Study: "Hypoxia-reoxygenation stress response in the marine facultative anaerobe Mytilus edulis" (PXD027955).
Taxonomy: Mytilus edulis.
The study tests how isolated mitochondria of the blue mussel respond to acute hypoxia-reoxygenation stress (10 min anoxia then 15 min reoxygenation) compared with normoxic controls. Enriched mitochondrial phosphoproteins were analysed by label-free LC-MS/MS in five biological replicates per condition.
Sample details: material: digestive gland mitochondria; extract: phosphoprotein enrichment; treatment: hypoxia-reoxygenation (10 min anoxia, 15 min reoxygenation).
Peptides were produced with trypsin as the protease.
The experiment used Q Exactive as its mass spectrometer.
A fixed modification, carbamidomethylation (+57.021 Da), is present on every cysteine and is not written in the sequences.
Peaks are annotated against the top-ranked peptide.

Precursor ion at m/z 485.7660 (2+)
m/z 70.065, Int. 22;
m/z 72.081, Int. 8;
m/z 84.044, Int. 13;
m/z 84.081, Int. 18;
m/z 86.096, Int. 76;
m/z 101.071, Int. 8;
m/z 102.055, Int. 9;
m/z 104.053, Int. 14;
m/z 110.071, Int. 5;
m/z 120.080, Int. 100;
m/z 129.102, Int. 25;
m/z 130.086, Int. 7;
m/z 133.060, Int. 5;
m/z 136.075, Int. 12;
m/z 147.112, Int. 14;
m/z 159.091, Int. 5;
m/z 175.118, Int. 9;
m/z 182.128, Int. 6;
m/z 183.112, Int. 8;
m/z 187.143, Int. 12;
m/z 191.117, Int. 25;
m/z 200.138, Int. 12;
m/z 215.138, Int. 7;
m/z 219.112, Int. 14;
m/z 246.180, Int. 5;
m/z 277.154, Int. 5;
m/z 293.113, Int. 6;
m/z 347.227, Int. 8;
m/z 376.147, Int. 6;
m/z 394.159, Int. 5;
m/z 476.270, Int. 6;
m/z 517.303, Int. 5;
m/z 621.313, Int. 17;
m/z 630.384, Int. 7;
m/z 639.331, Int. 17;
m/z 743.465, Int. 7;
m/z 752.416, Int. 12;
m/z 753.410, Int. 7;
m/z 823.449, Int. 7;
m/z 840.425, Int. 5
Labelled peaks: 147.112 y1, 246.180 y2, 347.227 y3, 476.270 y4, 639.331 y5, 752.416 y6, 823.449 y7, 219.112 b2, 129.102 y1-18, 130.086 y1-17, 191.117 a2, 277.154 internal-IY, 293.113 internal-YE, 376.147 internal-YET-18, 394.159 internal-YET, 72.081 V immonium, 84.044 E-18 immonium, 84.081 K-17 immonium, 86.096 L/I immonium, 102.055 E immonium, 120.080 F immonium, 136.075 Y immonium
Best hit: FAIYETVK
Certainty: 0.99
Mass error: +0.3 ppm | Cleavages seen: 7 of 7 | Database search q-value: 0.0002 | Species: Mytilus edulis